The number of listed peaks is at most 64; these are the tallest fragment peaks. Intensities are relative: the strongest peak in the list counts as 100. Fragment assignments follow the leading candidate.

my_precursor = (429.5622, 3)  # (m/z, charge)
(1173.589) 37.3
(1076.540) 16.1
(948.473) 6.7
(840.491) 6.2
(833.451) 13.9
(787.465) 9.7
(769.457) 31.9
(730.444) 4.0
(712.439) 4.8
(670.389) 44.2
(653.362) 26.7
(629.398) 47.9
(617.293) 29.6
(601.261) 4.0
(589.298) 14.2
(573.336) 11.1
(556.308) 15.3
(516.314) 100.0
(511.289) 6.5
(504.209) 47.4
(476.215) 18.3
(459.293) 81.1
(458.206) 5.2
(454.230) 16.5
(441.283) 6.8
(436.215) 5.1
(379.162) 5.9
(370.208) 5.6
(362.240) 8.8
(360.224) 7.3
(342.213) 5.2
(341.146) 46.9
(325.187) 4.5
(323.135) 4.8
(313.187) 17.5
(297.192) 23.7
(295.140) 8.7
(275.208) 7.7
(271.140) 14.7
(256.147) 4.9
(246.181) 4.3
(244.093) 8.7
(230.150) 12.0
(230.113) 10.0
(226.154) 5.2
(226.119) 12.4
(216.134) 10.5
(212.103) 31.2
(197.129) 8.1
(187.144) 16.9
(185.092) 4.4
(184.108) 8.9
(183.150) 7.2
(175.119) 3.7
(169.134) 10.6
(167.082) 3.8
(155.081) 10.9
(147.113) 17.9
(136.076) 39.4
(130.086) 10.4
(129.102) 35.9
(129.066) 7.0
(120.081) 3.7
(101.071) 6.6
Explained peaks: y1 +K 147.113, y2 +K 275.208, y3 +S 362.240, y4 +P 459.293, y4^2+ 230.150, y5 +N 573.336, y6 +P 670.389, y7 +Y 833.451, y8 +D 948.473, y10 +GA 1076.540, y11 +P 1173.589, b5 454.230, b6 +Y 617.293, y1-H2O 129.102, y1-NH3 130.086, y4-H2O 441.283, y5-NH3 556.308, y6-NH3 653.362, b5-H2O 436.215, a2 183.150, a6 589.298, int. PGA 226.119, int. GAD 244.093, int. PSK 313.187, int. PGAD 341.146, int. PGADY 504.209, int. PGADYP 601.261, imm Y 136.076
Best hit: LPGADYPNPSKK
Estimated confidence: 99%
Alternatives: n/a
Mods: none | Calculated monoisotopic mass: 1285.6667 Da | Error: -1.5 ppm | Explained intensity: 56% | Backbone bonds with an ion: 10 of 11 | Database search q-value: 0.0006 | Protein: ATP-dependent 6-phosphofructokinase (pfk, O15648) | Organism: Trypanosoma brucei | Order taken from the database: G3-A4

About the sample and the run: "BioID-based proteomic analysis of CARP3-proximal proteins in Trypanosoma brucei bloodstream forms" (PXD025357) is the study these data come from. Derived from Trypanosoma brucei. Conditions of this sample: material: cells; time: bloodstream form. Cleavage enzyme: trypsin. The measurements were made on Q Exactive. Fragments with a clear isotope pattern were recalculated as singly charged ions.